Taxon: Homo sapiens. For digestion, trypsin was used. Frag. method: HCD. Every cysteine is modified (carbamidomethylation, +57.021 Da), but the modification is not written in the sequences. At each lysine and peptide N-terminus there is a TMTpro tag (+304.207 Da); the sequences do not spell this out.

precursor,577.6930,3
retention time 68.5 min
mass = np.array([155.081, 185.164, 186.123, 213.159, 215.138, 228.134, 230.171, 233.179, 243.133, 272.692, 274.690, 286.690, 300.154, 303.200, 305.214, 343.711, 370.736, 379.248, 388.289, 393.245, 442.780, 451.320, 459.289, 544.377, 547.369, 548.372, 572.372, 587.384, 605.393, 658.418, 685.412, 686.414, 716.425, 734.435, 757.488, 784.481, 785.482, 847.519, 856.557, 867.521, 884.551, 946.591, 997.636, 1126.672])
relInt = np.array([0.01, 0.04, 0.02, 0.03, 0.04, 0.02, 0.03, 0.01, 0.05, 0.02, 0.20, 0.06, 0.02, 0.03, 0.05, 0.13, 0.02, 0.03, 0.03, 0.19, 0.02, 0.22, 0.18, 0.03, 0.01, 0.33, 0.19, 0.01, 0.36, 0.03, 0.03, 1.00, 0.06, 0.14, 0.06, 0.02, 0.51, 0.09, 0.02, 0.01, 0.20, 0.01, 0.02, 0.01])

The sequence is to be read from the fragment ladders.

Precursor: m/z 577.6930; charge: 3+; neutral mass: 1730.057 Da.

Series: y; read from: C-terminus; start: water plus a proton (19.018):
y1 451.320: +432.302 = K(+304.21)
y2 548.372: +97.052 = P
y3 605.393: +57.021 = G
y4 734.435: +129.042 = E
y5 847.519: +113.084 = L/I
y6 946.591: +99.072 = V
Beyond the last y ion, up to the whole peptide (MH+): 784.47 = a stretch that the mass alone does not identify

Here is the b series, read from the N-terminus and starting from a proton (1.007):
b2 459.289: +458.282 = a gap that may be G + P, after taking off the terminal +304.21 (this step gives no order)
b3 572.372: +113.083 = L/I
b4 686.414: +114.042 = N
b5 785.482: +99.068 = V
b6 884.551: +99.069 = V
b7 997.636: +113.085 = L/I
b8 1126.672: +129.036 = E
The gap from the last b ion to the whole peptide (MH+, less water) is 586.38, which corresponds to a stretch that the mass alone does not identify

Sequence with mass gaps: [458.282 Da]LNVVLEGPK. L stands for leucine or isoleucine, which have the same mass.

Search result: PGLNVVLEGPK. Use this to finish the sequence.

(tmtpro)-PG weighs 458.281, for the gap of 458.282.
The whole peptide comes to 1730.059 Da, against 1730.057 measured.

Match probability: 99%
Labelled peaks: internal-GP at 155.081, internal-VL-CO at 185.164, internal-VL at 213.159, internal-LE-CO at 215.138, internal-LN at 228.134, internal-LE at 243.133, y2^2 at 274.690, internal-LEG at 300.154, y3^2 at 303.200, intact tag at 305.214, y1 at 451.320, b2 at 459.289, a3 at 544.377, y2 at 548.372, b3 at 572.372, y3-H2O at 587.384, y3 at 605.393, a4 at 658.418, b4 at 686.414, y4-H2O at 716.425, y4 at 734.435, a5 at 757.488, b5 at 785.482, y5 at 847.519, a6 at 856.557, b6-NH3 at 867.521, b6 at 884.551, y6 at 946.591, b7 at 997.636, b8 at 1126.672